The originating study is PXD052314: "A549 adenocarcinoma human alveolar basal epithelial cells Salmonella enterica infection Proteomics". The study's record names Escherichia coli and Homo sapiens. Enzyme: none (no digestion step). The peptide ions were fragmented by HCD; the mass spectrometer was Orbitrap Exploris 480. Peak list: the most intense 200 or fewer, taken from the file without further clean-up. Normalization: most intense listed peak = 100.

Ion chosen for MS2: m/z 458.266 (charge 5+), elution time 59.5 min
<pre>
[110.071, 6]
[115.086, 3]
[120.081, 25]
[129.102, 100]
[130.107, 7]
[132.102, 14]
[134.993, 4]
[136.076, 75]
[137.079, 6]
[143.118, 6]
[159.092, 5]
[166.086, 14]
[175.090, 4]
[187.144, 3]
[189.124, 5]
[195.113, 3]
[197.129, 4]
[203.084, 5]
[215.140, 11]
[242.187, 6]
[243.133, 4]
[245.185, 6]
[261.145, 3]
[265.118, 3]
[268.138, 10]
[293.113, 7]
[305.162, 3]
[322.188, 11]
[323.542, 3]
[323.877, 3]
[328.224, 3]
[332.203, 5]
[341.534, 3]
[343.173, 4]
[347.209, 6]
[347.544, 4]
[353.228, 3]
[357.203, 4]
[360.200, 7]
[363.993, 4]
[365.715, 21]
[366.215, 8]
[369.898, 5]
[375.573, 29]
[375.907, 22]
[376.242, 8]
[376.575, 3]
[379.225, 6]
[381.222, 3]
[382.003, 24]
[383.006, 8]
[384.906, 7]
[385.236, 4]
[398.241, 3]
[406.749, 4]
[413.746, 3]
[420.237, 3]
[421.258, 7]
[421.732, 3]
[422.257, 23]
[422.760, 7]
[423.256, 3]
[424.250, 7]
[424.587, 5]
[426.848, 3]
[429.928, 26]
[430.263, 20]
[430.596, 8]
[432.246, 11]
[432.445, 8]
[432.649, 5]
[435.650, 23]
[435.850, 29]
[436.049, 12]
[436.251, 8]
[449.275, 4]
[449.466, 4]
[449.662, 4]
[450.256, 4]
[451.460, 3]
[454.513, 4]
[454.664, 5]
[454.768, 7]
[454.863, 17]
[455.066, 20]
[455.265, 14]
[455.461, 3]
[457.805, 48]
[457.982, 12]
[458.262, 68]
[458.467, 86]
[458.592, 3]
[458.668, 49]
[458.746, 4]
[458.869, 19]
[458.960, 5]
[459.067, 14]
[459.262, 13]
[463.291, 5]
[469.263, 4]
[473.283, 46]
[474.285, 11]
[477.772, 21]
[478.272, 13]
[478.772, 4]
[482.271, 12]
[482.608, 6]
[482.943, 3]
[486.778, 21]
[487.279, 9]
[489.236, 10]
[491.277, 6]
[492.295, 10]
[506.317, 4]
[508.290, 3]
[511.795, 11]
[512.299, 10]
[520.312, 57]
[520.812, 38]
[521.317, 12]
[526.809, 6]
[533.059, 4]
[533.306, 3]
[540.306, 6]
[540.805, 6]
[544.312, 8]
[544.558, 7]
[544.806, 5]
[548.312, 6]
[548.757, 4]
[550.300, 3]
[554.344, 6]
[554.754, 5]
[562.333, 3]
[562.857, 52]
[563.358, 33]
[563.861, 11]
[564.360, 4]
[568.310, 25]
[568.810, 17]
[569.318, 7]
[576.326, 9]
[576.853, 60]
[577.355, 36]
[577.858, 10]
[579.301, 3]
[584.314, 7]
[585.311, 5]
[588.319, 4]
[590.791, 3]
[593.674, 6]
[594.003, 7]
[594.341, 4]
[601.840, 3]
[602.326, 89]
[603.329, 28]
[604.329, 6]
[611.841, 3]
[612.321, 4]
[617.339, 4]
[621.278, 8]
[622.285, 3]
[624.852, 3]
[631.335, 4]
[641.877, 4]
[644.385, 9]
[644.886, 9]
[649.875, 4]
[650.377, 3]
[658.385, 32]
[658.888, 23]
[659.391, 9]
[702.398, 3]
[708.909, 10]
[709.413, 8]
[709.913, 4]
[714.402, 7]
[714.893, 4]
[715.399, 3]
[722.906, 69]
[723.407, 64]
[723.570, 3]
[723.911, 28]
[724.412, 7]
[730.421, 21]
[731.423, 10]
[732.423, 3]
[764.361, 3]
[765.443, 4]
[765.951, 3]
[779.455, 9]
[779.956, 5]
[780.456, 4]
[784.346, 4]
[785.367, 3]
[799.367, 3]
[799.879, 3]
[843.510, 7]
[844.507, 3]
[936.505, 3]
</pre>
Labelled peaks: 120.081 is imm. F; 132.102 is y1; 136.076 is imm. Y; 137.079 is imm. Y+i; 242.187 is int. LK; 243.133 is y2-NH3; 265.118 is int. YE-CO; 268.138 is b2; 293.113 is int. YE; 343.173 is int. EGR; 347.209 is b8^3; 347.544 is b8^3+i; 353.228 is a3; 357.203 is y6-NH3^2; 365.715 is y6^2; 366.215 is y6^2+i; 381.222 is b3; 384.906 is b9^3; 406.749 is b6^2; 413.746 is y7-NH3^2; 422.257 is y7^2; 422.760 is y7^2+i; 454.664 is precursor-H2O^5; 454.863 is precursor-NH3^5; 455.066 is precursor-NH3^5+i; 455.265 is precursor-NH3^5+2i; 463.291 is b7^2; 473.283 is y4; 474.285 is y4+i; 477.772 is y8-H2O^2; 478.272 is y8-H2O^2+i; 478.772 is y8-H2O^2+2i; 482.271 is b11^3; 482.608 is b11^3+i; 482.943 is b11^3+2i; 486.778 is y8^2; 487.279 is y8^2+i; 492.295 is b4-NH3; 511.795 is b8-NH3^2; 512.299 is b8-NH3^2+i; 520.312 is b8^2; 520.812 is b8^2+i; 521.317 is b8^2+2i; 568.310 is y9^2; 568.810 is y9^2+i; 576.853 is b9^2; 577.355 is b9^2+i; 577.858 is b9^2+2i; 584.314 is y5-H2O; 593.674 is y14^3; 594.003 is y14^3+i; 594.341 is y14^3+2i; 602.326 is y5; 603.329 is y5+i; 604.329 is y5+2i; 624.852 is y10^2; 649.875 is b10-NH3^2; 650.377 is b10-NH3^2+i; 658.385 is b10^2; 658.888 is b10^2+i; 659.391 is b10^2+2i; 714.402 is b11-NH3^2; 722.906 is b11^2; 723.407 is b11^2+i; 723.911 is b11^2+2i; 724.412 is b11^2+3i; 730.421 is y6; 731.423 is y6+i; 732.423 is y6+2i; 779.455 is b12^2; 779.956 is b12^2+i; 780.456 is b12^2+2i; 843.510 is y7; 844.507 is y7+i
Likeliest peptide: (-17.03)-QRLKFRLNLYELKEGRQI
P(correct): 0.99
Monoisotopic mass: 2286.2961 Da | Explained intensity: 50% | Protein match: Proteasome subunit beta type-3 (PSMB3, P49720) | Precursor neutral mass: 2286.294 Da | Order not shown by the fragments: Q1-R2, F5-R6, G15-Q17